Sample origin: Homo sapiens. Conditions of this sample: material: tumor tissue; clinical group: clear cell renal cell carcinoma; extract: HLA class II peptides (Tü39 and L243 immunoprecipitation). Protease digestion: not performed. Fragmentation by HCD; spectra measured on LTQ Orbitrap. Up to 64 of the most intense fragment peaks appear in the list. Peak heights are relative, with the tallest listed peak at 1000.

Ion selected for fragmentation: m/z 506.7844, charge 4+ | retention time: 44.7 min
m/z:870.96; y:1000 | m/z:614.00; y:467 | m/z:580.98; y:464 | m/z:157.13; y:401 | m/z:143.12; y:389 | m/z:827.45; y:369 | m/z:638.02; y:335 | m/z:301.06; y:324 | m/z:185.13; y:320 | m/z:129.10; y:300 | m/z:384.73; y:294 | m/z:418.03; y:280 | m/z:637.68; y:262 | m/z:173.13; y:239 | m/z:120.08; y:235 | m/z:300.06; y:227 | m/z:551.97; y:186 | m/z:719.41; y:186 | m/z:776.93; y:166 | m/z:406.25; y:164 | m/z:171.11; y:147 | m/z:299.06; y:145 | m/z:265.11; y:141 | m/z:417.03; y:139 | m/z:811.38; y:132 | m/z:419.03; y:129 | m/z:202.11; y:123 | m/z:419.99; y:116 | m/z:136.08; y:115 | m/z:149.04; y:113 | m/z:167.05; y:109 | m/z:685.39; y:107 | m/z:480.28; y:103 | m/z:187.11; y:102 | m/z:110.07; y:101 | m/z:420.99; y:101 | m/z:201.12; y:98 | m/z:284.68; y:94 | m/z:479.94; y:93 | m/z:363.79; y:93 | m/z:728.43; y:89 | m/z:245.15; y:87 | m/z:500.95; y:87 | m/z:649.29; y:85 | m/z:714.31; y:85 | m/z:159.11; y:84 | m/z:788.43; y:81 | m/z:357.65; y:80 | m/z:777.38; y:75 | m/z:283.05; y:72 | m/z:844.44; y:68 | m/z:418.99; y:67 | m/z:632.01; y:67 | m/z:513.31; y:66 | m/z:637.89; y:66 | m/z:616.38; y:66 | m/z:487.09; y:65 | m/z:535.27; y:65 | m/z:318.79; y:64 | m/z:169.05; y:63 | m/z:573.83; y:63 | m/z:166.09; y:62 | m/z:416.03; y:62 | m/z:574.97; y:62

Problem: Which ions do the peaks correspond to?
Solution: y1 +F at 166.09, y5 at 649.29, y6 +K at 777.38, y9(2+) +KLK at 573.83, y10(2+) +K at 637.89, y11(2+) +Y at 719.41, y11(3+) at 479.94, y12(2+) +D at 776.93, y13(2+) +T at 827.45, y13(3+) at 551.97, y14(2+) +S at 870.96, y14(3+) at 580.98, y15(3+) +V at 614.00, y16(3+) +A at 637.68, b2 +LA at 185.13, a2 at 157.13, internal AV-28 at 143.12, internal VS-28 at 159.11, internal AV at 171.11, internal VS at 187.11, imm(F) at 120.08, imm(Y) at 136.08, y11(3+) M+1 at 480.28, y16(3+) M+1 at 638.02

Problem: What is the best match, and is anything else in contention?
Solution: {"LAVSTDYKKLKKDRPDF": "99%"}

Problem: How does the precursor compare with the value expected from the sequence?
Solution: Referenced to the computed m/z of 506.7848, the error is -0.9 ppm.

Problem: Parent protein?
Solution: NADH dehydrogenase [ubiquinone] 1 alpha subcomplex subunit 4-like 2 (NDUFA4L2, Q9NRX3), residues 71 to 87.